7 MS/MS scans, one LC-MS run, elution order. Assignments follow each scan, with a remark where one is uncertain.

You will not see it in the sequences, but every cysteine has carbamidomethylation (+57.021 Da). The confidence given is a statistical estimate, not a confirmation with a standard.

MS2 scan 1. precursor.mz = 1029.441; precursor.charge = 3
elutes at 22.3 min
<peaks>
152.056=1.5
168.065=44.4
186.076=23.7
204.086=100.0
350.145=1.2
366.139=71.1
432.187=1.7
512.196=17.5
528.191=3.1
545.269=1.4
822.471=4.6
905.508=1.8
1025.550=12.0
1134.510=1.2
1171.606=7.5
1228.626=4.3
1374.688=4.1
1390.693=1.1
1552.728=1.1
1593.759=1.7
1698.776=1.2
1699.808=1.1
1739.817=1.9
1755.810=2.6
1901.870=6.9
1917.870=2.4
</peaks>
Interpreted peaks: nothing assigned
Rank 1: no peptide assigned

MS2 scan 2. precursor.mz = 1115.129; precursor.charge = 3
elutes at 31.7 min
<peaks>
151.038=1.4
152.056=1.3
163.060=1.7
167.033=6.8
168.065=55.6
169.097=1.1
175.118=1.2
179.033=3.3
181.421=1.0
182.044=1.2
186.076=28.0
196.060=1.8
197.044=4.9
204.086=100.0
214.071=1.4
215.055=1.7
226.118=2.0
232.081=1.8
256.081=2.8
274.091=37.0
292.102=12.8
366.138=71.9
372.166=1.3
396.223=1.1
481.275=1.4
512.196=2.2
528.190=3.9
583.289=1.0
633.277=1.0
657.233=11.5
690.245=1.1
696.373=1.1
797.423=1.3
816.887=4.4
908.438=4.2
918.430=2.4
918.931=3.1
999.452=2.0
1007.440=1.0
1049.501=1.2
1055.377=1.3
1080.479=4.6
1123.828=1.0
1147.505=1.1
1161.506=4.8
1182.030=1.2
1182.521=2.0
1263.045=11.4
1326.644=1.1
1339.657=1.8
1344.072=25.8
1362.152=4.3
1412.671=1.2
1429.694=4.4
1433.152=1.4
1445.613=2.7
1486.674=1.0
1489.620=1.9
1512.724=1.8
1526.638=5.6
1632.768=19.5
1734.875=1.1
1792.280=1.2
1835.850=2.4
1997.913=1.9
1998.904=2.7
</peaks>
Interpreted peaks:
- y4, 583.289
- y5 +L, 696.373
- y6 +T, 797.423
- b3 +SFH, 372.166
- b5 +NF, 633.277
- b8 +TLC, 1007.440
- ox HexNAc-2H2O, 168.065
- ox HexNAc-H2O, 186.076
- ox HexNAc, 204.086
- ox NeuAc-H2O, 274.091
- ox NeuAc, 292.102
- ox HexHexNAc, 366.138
- ox Hex2HexNAc, 528.190
- ox HexHexNAcNeuAc, 657.233
- Y1²⁺, 816.887
- Y2²⁺, 918.430
- Y3²⁺, 999.452
- Y4²⁺, 1080.479
- Y5²⁺, 1161.506
- Y0, 1429.694
- Y1, 1632.768
- Y2, 1835.850
- Y3, 1997.913
- Y2²⁺ 13C, 918.931
- Y3 13C, 1998.904
Rank 1: SFHNFTLCYIK carrying about 1914 Da of N-glycan of unsettled composition
Confidence in the match: 0.90

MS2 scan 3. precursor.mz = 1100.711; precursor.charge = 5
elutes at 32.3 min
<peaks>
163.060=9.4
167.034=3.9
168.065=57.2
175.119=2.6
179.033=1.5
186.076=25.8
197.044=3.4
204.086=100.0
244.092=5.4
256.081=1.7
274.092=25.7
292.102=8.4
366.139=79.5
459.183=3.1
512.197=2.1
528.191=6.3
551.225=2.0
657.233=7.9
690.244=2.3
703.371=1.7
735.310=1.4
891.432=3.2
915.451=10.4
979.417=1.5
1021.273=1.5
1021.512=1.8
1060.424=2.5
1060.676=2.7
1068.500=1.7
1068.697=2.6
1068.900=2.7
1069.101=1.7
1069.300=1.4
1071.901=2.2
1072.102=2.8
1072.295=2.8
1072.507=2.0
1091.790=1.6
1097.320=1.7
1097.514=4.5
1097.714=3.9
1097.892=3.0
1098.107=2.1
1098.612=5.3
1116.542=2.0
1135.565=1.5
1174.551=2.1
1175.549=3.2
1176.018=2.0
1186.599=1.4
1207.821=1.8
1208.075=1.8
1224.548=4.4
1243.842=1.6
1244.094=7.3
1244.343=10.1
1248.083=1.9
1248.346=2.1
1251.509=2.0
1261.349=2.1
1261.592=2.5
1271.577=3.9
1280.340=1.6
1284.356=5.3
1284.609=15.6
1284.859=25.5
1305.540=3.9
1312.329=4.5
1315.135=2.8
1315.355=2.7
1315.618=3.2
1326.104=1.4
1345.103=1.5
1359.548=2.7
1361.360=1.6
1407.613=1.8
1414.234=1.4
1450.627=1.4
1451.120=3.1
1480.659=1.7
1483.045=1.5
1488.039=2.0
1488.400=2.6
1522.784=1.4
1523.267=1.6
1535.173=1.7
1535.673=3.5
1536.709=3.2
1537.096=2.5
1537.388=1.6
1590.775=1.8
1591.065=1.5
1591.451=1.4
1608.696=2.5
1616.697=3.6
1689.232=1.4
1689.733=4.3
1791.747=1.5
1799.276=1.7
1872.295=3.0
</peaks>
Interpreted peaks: nothing assigned
Rank 1: unknown

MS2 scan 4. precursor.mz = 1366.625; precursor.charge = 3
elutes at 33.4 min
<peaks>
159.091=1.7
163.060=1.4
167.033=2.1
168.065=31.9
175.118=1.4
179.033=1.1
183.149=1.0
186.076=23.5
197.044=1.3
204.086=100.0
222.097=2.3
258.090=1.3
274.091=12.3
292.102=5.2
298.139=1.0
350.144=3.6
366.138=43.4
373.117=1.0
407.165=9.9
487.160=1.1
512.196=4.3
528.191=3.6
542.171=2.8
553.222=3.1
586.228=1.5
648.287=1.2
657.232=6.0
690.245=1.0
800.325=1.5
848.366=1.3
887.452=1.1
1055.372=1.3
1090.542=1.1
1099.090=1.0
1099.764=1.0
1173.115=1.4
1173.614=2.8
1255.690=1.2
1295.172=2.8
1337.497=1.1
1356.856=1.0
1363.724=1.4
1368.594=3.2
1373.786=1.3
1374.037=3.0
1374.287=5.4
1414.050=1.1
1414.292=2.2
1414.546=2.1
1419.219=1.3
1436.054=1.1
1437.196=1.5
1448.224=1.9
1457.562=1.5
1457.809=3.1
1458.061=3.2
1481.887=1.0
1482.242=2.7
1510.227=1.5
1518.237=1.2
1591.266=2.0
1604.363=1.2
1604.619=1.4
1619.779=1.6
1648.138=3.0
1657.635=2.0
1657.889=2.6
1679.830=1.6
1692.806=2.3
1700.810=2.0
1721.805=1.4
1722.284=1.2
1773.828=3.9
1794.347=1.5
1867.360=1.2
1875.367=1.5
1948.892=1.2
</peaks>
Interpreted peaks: nothing assigned
Rank 1: unknown

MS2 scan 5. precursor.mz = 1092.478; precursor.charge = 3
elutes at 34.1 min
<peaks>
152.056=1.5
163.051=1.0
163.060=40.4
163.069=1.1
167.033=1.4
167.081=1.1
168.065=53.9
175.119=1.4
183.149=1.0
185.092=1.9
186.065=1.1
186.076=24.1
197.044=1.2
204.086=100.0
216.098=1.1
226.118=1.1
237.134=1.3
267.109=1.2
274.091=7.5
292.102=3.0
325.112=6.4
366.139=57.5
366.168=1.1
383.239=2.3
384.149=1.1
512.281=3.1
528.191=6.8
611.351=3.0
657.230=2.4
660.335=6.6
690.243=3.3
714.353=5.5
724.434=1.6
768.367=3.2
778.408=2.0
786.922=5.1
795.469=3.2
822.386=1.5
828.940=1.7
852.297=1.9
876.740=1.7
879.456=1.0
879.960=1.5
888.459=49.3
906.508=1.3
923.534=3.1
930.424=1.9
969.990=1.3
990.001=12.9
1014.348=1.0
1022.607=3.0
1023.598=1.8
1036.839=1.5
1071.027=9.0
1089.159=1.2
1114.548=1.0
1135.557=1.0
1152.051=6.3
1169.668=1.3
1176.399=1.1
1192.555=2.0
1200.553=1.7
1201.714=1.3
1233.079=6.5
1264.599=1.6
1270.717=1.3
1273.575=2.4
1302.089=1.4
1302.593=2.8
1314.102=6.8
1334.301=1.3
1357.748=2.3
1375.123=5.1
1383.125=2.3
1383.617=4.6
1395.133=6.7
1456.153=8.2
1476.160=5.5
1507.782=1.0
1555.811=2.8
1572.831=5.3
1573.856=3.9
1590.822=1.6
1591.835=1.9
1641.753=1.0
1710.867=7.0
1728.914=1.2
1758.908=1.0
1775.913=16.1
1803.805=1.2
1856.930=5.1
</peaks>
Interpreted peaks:
- y3 +HVK, 383.239
- y4 +E, 512.281
- y5 +V, 611.351
- y6 +L, 724.434
- y7 +A, 795.469
- y8 +Q, 923.534
- y9 +V, 1022.607
- y10 +F, 1169.668
- y11 +T, 1270.717
- y12 +S, 1357.748
- b2 +TN, 216.098
- y8-NH3, 906.508
- ox HexNAc-2H2O, 168.065
- ox HexNAc-H2O, 186.076
- ox HexNAc, 204.086
- ox HexHexNAc, 366.139
- ox Hex2HexNAc, 528.191
- Y2³⁺, 660.335
- Y3³⁺, 714.353
- Y4³⁺, 768.367
- Y0²⁺, 786.922
- Y5³⁺, 822.386
- Y1²⁺, 888.459
- Y2²⁺, 990.001
- Y3²⁺, 1071.027
- Y4²⁺, 1152.051
- Y5²⁺, 1233.079
- Y0, 1572.831
- Y1, 1775.913
- int. HV, 237.134
- int. EH, 267.109
Rank 1: TNSTFVQALVEHVK with an N-glycan of about 1703 Da, composition not settled
Confidence in the match: 0.90

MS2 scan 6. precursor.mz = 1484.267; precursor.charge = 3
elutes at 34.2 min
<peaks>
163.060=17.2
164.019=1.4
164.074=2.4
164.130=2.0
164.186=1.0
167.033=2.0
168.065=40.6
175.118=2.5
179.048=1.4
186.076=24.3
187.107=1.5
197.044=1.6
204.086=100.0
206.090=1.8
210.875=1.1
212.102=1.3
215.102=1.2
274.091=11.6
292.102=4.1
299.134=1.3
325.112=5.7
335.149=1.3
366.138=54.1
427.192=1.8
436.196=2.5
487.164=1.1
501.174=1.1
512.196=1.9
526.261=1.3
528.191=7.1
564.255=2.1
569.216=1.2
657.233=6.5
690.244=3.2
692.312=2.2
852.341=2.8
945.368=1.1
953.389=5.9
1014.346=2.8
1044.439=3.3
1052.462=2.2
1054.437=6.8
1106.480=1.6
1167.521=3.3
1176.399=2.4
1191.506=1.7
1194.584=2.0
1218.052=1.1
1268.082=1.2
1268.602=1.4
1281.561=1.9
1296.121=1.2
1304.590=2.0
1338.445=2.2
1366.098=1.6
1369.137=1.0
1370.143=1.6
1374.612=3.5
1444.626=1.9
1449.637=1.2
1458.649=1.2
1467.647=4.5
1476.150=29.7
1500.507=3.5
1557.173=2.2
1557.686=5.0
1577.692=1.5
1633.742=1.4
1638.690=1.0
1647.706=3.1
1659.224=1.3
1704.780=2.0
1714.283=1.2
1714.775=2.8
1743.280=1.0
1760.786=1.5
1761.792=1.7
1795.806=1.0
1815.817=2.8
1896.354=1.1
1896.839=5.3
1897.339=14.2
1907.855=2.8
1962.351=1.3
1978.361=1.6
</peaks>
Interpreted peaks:
- y1 +R, 175.118
- y2 +C, 335.149
- y3 +T, 436.196
- y4 +Q, 564.255
- y5 +Q, 692.312
- y6 +C, 852.341
- y7 +T, 953.389
- y8 +T, 1054.437
- y9 +L, 1167.521
- y10 +N, 1281.561
- y11 +Y, 1444.626
- y13 +FL, 1704.780
- b2 +DV, 215.102
- b9, 945.368
- b10 +V, 1044.439
- b11 +F, 1191.506
- b12 +L, 1304.590
- b13 +Y, 1467.647
- b5-H2O, 501.174
- b13-H2O, 1449.637
- a2, 187.107
- ox HexNAc-2H2O, 168.065
- ox HexNAc-H2O, 186.076
- ox HexNAc, 204.086
- ox HexHexNAc, 366.138
- ox Hex2HexNAc, 528.191
- Y0²⁺, 1374.612
- Y1²⁺, 1476.150
- Y2²⁺, 1577.692
- int. PN, 212.102
- int. PNS, 299.134
- int. PNSQ, 427.192
- int. PNSQV, 526.261
Rank 1: DVGSCPNSQVFLYNLTTCQQTCR with an N-glycan of about 1703 Da, composition not settled
Confidence in the match: 0.90

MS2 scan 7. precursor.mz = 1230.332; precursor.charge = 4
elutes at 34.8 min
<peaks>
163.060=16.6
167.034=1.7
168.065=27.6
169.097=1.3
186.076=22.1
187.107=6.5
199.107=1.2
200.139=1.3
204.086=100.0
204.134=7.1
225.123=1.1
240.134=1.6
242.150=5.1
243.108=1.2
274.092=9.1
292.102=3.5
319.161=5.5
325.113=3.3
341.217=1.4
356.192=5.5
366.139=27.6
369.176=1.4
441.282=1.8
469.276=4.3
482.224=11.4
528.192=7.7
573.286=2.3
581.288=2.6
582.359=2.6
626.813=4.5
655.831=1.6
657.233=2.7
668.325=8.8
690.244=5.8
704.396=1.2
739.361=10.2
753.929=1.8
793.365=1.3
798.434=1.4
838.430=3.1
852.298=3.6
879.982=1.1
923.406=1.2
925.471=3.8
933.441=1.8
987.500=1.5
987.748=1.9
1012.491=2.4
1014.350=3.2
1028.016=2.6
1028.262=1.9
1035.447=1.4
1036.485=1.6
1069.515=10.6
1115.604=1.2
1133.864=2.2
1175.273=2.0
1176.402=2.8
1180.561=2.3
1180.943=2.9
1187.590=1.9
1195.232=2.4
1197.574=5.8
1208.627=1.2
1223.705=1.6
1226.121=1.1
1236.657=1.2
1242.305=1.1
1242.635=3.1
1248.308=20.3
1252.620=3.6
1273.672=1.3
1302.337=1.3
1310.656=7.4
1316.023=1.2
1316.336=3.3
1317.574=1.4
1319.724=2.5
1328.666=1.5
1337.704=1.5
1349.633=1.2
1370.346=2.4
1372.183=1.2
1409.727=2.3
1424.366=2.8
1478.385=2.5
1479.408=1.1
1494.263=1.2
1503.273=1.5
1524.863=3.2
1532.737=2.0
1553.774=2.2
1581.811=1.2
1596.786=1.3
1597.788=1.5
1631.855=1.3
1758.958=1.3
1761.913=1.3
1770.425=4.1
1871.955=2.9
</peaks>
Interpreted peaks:
- y2 +GK, 204.134
- y3 +D, 319.161
- y4 +Y, 482.224
- y5 +V, 581.288
- y6 +S, 668.325
- y7 +A, 739.361
- y8 +V, 838.430
- y10 +SS, 1012.491
- y11 +G, 1069.515
- y12 +Q, 1197.574
- y13 +L, 1310.656
- y13²⁺, 655.831
- y14 +V, 1409.727
- y16 +GS, 1553.774
- b2 +IQ, 242.150
- b3 +N, 356.192
- b4 +I, 469.276
- b5 +L, 582.359
- b7 +SE, 798.434
- b11, 1223.705
- b14 +TTV, 1524.863
- b16 +YA, 1758.958
- b16²⁺, 879.982
- y2-NH3, 187.107
- b2-NH3, 225.123
- b13-H2O²⁺, 704.396
- b14-H2O²⁺, 753.929
- a4, 441.282
- ox HexNAc-2H2O, 168.065
- ox HexNAc-H2O, 186.076
- ox HexNAc, 204.086
- ox HexHexNAc, 366.139
- ox Hex2HexNAc, 528.192
- Y1³⁺, 1248.308
- Y0²⁺, 1770.425
- Y1²⁺, 1871.955
- int. PT, 199.107
- int. QN, 243.108
- int. NIL, 341.217
Rank 1: IQNILSEKPTVTTVYANNGSVLQGSSVASVYDGK with an N-glycan of about 1378 Da, composition not settled
Confidence in the match: 0.90

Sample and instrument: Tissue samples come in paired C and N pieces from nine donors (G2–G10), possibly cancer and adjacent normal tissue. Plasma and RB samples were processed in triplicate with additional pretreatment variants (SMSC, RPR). Proteolytic enzyme: trypsin. Fragmentation by HCD.